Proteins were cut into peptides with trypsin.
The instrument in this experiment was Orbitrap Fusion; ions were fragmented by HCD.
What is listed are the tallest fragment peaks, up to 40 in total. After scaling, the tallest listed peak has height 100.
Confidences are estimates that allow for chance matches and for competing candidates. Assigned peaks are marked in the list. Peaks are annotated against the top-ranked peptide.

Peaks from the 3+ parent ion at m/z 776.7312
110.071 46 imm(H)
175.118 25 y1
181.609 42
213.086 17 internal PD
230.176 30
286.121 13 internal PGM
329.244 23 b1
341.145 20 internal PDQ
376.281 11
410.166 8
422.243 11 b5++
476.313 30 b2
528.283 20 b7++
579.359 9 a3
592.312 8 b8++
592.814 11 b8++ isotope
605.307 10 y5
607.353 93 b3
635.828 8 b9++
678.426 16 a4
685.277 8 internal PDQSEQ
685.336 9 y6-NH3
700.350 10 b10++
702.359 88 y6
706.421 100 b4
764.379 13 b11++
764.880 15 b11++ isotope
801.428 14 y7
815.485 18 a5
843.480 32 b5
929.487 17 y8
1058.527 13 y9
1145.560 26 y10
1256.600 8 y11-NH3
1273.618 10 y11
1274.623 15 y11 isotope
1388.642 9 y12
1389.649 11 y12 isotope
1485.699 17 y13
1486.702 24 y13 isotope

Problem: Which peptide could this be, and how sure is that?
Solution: [TMT6plex]-VFMVHPDQSEQVPGMIER (confident)

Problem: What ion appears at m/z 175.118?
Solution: The identity of the m/z 175.118 peak is y1: the last residue (R), charge 1+.

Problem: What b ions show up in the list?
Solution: b1, b2, b3, b4, b5, b7, b8, b9, b10 and b11.

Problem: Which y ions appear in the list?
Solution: y1, y5, y6, y7, y8, y9, y10, y11, y12 and y13.